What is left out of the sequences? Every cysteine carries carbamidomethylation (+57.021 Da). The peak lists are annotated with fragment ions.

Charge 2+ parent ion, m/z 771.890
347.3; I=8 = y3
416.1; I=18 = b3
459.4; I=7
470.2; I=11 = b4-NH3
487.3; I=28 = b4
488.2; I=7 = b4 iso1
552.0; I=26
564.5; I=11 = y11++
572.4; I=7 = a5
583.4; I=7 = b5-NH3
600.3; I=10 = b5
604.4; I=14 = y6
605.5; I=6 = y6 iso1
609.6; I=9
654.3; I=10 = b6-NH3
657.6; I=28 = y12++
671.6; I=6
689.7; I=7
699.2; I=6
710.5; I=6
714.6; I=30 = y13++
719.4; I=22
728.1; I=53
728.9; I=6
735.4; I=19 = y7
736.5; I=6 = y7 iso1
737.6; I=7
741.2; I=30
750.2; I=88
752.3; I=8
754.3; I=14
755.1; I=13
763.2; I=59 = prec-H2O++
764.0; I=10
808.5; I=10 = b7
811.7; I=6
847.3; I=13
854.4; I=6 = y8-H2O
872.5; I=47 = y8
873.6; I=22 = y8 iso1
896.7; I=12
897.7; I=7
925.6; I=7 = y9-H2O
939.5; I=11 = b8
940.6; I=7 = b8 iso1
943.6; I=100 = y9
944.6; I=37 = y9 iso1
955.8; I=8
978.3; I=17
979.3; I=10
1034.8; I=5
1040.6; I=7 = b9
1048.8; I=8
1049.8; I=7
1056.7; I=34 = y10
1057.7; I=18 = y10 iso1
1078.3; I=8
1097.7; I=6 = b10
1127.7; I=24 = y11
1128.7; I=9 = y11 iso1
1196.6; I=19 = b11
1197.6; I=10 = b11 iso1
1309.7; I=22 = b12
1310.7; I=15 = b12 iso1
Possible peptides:
#1 DNWAIAHMTGVLSK | near certain
Mods: none; Formula: C68H107N19O20S; Calculated mass: 1541.7660 Da; Share of listed intensity explained: 62%; Bonds covered: 12 of 13; From protein: Uncharacterized protein (NWMN_0120, A0A0H3K6D7); Species: Staphylococcus aureus; Measured neutral mass: 1541.765 Da

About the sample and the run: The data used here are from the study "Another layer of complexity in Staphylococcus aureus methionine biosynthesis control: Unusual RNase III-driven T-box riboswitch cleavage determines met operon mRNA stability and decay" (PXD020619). The sample under study is from Staphylococcus aureus subsp. aureus str. Newman. Sample details: strain: Newman; material: cells; medium: chemically defined medium without methionine; treatment: methionine addition after methionine deprivation; dose: 10 mM methionine; time: 240 min after methionine addition; method: Orbitrap Elite, label-free. Enzyme: trypsin. The peptide ions were fragmented by CID. The fragment scans are low resolution (about ±0.5 m/z).